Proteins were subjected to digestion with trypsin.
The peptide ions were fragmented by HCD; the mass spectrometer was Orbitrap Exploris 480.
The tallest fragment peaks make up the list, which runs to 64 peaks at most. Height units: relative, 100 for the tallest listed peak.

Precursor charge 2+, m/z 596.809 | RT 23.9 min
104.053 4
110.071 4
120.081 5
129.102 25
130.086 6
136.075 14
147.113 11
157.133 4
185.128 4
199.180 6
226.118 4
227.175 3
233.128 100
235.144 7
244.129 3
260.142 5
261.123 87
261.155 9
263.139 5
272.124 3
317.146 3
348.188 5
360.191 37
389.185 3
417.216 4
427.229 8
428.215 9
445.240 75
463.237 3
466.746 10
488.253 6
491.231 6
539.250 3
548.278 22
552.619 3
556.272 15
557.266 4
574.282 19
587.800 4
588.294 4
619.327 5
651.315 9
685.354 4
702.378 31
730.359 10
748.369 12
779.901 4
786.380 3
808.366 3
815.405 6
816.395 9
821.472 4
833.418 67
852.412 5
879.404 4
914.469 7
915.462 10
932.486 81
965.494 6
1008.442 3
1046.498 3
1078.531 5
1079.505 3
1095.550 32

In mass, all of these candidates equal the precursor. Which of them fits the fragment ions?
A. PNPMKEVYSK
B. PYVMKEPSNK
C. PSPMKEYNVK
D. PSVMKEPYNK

Selected: B, PYVMKEPSNK.

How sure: almost certain, 99%
Fragment annotation: 104.053 (immonium M), 129.102 (y1-H2O), 130.086 (y1-NH3), 136.075 (immonium Y), 147.113 (y1), 233.128 (a2), 235.144 (int. YV-CO), 244.129 (y2-NH3), 260.142 (int. MK), 261.123 (b2), 261.155 (y2), 263.139 (int. YV), 348.188 (y3), 360.191 (b3), 389.185 (int. MKE), 417.216 (y7^2+), 427.229 (y4-H2O), 428.215 (y4-NH3), 445.240 (y4), 463.237 (a4), 466.746 (y8^2+), 488.253 (int. VMKE), 491.231 (b4), 548.278 (y9^2+), 556.272 (y5-H2O), 574.282 (y5), 587.800 (p-H2O^2+), 588.294 (p-NH3^2+), 619.327 (b5), 685.354 (y6-NH3), 702.378 (y6), 730.359 (b6-H2O), 748.369 (b6), 815.405 (y7-H2O), 816.395 (y7-NH3), 833.418 (y7), 914.469 (y8-H2O), 915.462 (y8-NH3), 932.486 (y8), 1046.498 (b9), 1078.531 (y9-NH3), 1095.550 (y9)